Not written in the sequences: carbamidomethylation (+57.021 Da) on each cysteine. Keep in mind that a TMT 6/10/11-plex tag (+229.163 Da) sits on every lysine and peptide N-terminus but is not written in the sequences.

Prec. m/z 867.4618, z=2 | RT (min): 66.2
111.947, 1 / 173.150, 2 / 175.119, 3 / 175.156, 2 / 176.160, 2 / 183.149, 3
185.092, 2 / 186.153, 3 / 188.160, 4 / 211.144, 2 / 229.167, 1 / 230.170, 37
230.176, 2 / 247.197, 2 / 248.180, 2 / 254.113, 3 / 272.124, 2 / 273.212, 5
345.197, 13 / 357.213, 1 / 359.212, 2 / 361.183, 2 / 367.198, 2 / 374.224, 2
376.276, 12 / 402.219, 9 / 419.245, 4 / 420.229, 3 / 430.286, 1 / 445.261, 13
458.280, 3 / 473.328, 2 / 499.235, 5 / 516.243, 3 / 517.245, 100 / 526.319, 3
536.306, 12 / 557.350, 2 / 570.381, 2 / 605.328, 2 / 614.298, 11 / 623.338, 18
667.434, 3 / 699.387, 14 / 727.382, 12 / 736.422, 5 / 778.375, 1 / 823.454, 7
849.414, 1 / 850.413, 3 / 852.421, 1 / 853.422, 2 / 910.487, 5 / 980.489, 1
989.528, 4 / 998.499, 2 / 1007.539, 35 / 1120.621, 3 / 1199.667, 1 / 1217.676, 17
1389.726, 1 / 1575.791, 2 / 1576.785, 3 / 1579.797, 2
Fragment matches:
int(PL-CO): 183.149
int(PS): 185.092
int(PL): 211.144
intact tag: 230.170
int(PSS-H2O): 254.113
int(PSS): 272.124
b1: 345.197
a2: 374.224
y1: 376.276
b2: 402.219
b3-H2O: 499.235
b3: 517.245
y2: 536.306
y3-H2O: 605.328
b4: 614.298
y3: 623.338
a5: 699.387
b5: 727.382
y4: 736.422
y5: 823.454
y6: 910.487
b8-H2O: 980.489
y7-H2O: 989.528
b8: 998.499
y7: 1007.539
y8: 1120.621
y9-H2O: 1199.667
y9: 1217.676
y11: 1389.726
First choice: DGDPLPSSLSCK [0.99]
Mods: only the fixed ones
Formula: C68[13C]8H126N16[15N]2O25S
Calculated mass: 1732.9071 Da
Error: +1.1 ppm
Cleavages seen: 11 of 11
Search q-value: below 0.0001
From protein: Diphosphomevalonate decarboxylase (MVD, P53602)
Position in protein: 98-109
Taxon: Homo sapiens
Measured neutral mass: 1732.909 Da
Residues the ladder does not order: none

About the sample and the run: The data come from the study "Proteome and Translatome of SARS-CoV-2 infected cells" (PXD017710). Species sampled: Homo sapiens. Recorded for this sample: run type: fraction series; material: cells; fraction: 3. Digested with trypsin. Fragmentation by HCD; spectra measured on Q Exactive HF.